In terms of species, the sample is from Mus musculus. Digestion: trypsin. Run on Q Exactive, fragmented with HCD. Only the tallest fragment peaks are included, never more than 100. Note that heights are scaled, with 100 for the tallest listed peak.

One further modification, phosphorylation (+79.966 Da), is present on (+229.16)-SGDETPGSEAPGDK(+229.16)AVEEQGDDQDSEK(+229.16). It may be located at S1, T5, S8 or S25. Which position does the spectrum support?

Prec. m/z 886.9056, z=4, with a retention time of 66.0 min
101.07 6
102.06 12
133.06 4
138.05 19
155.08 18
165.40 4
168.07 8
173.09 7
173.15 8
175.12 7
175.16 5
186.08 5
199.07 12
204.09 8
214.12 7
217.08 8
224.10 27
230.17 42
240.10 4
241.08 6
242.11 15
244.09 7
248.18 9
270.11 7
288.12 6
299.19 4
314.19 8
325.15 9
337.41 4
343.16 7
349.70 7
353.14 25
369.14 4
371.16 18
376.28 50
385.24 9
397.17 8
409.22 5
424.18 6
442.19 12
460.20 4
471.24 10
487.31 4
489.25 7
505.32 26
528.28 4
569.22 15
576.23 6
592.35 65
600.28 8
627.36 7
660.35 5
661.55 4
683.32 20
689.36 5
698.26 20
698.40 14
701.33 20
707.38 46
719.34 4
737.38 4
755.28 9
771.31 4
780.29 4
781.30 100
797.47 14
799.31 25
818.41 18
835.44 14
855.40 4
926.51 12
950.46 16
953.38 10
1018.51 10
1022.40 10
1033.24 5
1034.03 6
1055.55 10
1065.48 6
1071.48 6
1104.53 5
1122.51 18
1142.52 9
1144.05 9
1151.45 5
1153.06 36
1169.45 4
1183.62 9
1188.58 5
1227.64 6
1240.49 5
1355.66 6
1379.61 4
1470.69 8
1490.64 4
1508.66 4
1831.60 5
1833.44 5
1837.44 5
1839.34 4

The peptide is (+229.16)-S(+79.97)GDETPGSEAPGDK(+229.16)AVEEQGDDQDSEK(+229.16), with the modification on S1. Ion(s) b1 at 397.17, b3 at 569.22 and b4 at 698.26: match for S1, no match for T5. Putting the modification on S1 matches b3 at 569.22, b4 at 698.26 and b5 at 799.31; putting it on S8 does not. Modification at S1 explains y3 at 592.35, y4 at 707.38 and y17^2 at 1153.06; modification at S25 does not.

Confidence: 98%
Fragment annotation:
376.28: y1
505.32: y2
592.35: y3
707.38: y4
835.44: y5
950.46: y6
1065.48: y7
1122.51: y8
1379.61: y10
1508.66: y11
1018.51: y14^2
1104.53: y16^2
1153.06: y17^2
1188.58: y18^2
397.17: b1
569.22: b3
698.26: b4
799.31: b5
953.38: b7
1169.45: b9
1240.49: b10
487.31: y2-18
689.36: y4-18
818.41: y5-17
409.22: y5-18^2
1490.64: y11-18
1144.05: y17-18^2
471.24: b3-98
600.28: b4-98
701.33: b5-98
781.30: b5-18
855.40: b7-98
1022.40: b8-18
1071.48: b9-98
1151.45: b9-18
1142.52: b10-98
771.31: a5
155.08: internal PG
199.07: internal SE-18
217.08: internal SE
224.10: internal PGS-18
242.11: internal PGS
244.09: internal DQ
270.11: internal PGD
288.12: internal SEA
343.16: internal TPGS
371.16: internal PGSE
442.19: internal PGSEA
627.36: internal PGDK(+229.16)
698.40: internal PGDK(+229.16)A
797.47: internal PGDK(+229.16)AV
101.07: Q immonium
102.06: E immonium
230.17: intact tag